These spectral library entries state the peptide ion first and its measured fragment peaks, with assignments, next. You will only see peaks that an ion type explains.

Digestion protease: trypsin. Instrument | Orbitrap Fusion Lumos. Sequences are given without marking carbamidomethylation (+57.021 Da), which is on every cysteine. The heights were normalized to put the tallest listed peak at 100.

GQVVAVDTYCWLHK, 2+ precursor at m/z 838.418
[110.07, 8] [imm H]
[129.10, 4] [y1-H2O]
[143.12, 6] [internal VA-CO]
[147.11, 4] [y1]
[169.06, 25] [b2-NH3]
[171.11, 7] [internal VA]
[171.15, 8] [internal VV-CO]
[186.09, 100] [b2]
[199.14, 7] [internal VV]
[251.15, 5] [internal LH]
[257.16, 3] [a3]
[266.16, 11] [y2-H2O]
[268.13, 3] [b3-NH3]
[270.18, 9] [internal VVA]
[284.17, 23] [y2]
[285.15, 59] [b3]
[347.12, 3] [internal CW]
[384.22, 6] [b4]
[397.26, 9] [y3]
[427.26, 4] [a5]
[438.23, 4] [b5-NH3]
[455.26, 7] [b5]
[460.20, 3] [internal CWL]
[540.17, 3] [internal DTYC]
[583.33, 8] [y4]
[611.29, 3] [y9++]
[743.36, 13] [y5]
[906.42, 9] [y6]
[1007.47, 19] [y7]
[1122.50, 35] [y8]
[1203.56, 4] [y9-H2O]
[1221.57, 26] [y9]
[1292.60, 43] [y10]
[1391.68, 19] [y11]
[1490.73, 4] [y12]
Posterior probability: 99%

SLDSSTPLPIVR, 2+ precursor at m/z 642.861
[173.13, 57] [a2]
[175.07, 3] [internal SS]
[175.12, 8] [y1]
[183.11, 3] [b2-H2O]
[183.15, 4] [internal PL-CO]
[201.12, 24] [b2]
[203.07, 7] [internal DS]
[211.14, 5] [internal PL]
[229.12, 3] [internal LD]
[298.14, 4] [b3-H2O]
[316.15, 16] [b3]
[347.73, 3] [y6++]
[385.17, 3] [b4-H2O]
[389.25, 3] [y7-H2O++]
[403.18, 4] [b4]
[467.30, 6] [y4-NH3]
[484.32, 19] [y4]
[597.41, 2] [y5]
[677.43, 2] [y6-NH3]
[694.46, 100] [y6]
[795.51, 26] [y7]
[882.54, 23] [y8]
[969.57, 26] [y9]
[1066.59, 4] [y10-H2O]
[1084.60, 43] [y10]
Posterior probability: 99%